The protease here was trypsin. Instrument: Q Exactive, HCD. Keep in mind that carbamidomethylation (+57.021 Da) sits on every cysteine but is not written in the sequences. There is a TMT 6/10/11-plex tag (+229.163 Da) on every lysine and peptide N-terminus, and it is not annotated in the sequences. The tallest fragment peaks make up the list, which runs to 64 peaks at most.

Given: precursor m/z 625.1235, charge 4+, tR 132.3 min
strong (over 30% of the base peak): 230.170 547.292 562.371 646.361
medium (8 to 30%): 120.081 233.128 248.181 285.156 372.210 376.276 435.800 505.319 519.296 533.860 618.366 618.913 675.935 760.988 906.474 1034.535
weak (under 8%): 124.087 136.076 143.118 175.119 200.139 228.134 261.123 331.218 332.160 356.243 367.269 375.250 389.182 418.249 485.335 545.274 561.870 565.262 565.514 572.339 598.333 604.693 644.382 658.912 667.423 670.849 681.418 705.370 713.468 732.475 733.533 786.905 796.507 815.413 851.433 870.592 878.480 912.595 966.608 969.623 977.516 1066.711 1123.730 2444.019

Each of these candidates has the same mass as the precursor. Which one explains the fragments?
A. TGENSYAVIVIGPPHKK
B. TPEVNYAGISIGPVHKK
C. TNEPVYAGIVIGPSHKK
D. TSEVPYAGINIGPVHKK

TSEVPYAGINIGPVHKK (D).

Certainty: near certain
Fragment ions: b4 646.36; b3 547.29; y6++ 562.37; whole tag 230.17; y1 376.28; b8 1034.54; y3++ 435.80; y5++ 533.86; y8++ 675.94; y7++ 618.91; y10++ 760.99; internal PY-CO 233.13; a4 618.37; b6 906.47; a3 519.30; internal GIN 285.16; y3 870.59; internal IN 228.13; internal IN-CO 200.14; y6 1123.73; immonium Y 136.08; y11++ 796.51; internal PY 261.12; b2 418.25; y2++ 367.27; internal PYA 332.16; a6 878.48; y6+++ 375.25; b7 977.52; y2 733.53; y4++ 485.34; y9++ 732.48; y5 1066.71; b1 331.22; y5+++ 356.24; internal PYAG 389.18; y8-NH3++ 667.42